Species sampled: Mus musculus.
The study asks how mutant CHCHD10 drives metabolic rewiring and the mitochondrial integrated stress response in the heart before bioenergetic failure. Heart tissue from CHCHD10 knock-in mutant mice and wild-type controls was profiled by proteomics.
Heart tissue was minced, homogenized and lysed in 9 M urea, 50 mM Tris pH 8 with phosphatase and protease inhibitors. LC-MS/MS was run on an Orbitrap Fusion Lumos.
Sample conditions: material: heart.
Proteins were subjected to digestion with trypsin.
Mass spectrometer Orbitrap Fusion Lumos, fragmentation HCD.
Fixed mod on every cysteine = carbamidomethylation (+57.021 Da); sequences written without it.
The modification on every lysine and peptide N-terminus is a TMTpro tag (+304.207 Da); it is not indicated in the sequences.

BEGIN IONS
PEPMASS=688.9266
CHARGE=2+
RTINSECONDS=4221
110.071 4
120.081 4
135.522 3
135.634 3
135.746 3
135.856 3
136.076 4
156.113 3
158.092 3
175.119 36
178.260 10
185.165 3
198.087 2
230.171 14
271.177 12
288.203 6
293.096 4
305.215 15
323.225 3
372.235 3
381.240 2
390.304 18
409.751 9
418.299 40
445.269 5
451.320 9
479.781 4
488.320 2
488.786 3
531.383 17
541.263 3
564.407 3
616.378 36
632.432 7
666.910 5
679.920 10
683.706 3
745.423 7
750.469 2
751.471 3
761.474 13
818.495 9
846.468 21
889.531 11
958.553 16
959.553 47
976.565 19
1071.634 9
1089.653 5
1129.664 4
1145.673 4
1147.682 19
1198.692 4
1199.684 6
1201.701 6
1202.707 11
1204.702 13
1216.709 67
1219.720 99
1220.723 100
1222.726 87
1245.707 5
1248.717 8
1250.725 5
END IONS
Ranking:
#1 IITEGASILR (confidence 0.99)
Modified residues: only the fixed ones; Elemental formula: C55[13C]7H110N14[15N]2O18; Error: +2.0 ppm; Bonds covered: 9 of 9; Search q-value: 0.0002; Source protein: Protein phosphatase 3 catalytic subunit alpha (Ppp3ca, P63328); Order not fixed by the main ion series: none
What each peak is: [(158.092, "y1-NH3"), (175.119, "y1"), (271.177, "y2-NH3"), (288.203, "y2"), (305.215, "intact tag"), (390.304, "a1"), (418.299, "b1"), (488.320, "y4"), (531.383, "b2"), (616.378, "y6"), (632.432, "b3"), (679.920, "p-H2O²⁺"), (745.423, "y7"), (761.474, "b4"), (818.495, "b5"), (846.468, "y8"), (889.531, "b6"), (958.553, "b7-H2O"), (959.553, "y9"), (976.565, "b7"), (1071.634, "b8-H2O"), (1089.653, "b8")]